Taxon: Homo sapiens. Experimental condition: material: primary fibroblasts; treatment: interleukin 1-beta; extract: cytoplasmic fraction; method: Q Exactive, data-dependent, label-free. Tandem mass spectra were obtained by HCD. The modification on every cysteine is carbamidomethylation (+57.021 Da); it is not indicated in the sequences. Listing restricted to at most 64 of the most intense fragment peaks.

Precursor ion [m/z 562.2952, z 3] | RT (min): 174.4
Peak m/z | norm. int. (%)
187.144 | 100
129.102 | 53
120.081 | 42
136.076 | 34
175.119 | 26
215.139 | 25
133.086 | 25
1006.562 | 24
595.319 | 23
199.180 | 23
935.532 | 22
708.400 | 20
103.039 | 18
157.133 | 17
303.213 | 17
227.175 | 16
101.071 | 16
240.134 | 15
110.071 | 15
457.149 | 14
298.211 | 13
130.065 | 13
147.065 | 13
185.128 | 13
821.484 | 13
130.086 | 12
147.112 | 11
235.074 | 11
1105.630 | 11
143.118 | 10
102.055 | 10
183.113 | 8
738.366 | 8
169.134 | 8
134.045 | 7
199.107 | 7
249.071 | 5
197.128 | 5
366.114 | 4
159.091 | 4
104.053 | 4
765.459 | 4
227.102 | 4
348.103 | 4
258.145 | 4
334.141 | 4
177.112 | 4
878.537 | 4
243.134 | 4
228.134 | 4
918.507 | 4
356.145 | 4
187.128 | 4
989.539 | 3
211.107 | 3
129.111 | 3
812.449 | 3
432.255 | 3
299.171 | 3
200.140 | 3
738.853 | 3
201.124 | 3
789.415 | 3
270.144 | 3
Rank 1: TLMSM[+15.9949]VANLLYEKR
How sure: 50%
Next best: TLM[+15.9949]SMVANLLYEKR 50%
Localization is not certain.
From protein: Proteasome subunit beta type-3 (PSMB3, P49720); Location: 86-99; Measured neutral mass: 1683.864 Da
Fragment matches, assuming the first:
immonium E	102.06
immonium M	104.05
immonium Y	136.08
y1	175.12
a2	187.14
b2-H2O	197.13
LL-CO internal	199.18
NL-CO internal	200.14
b2	215.14
LL internal	227.18
NL internal	228.13
SM[+15.9949] internal	235.07
EK-H2O internal	240.13
EK internal	258.15
ANL internal	299.17
y2	303.21
SM[+15.9949]V internal	334.14
MSM[+15.9949]-H2O internal	348.10
MSM[+15.9949] internal	366.11
y3	432.26
y4	595.32
y5	708.40
y6	821.48
y7-NH3	918.51
y7	935.53
y8-NH3	989.54
y8	1006.56
y9	1105.63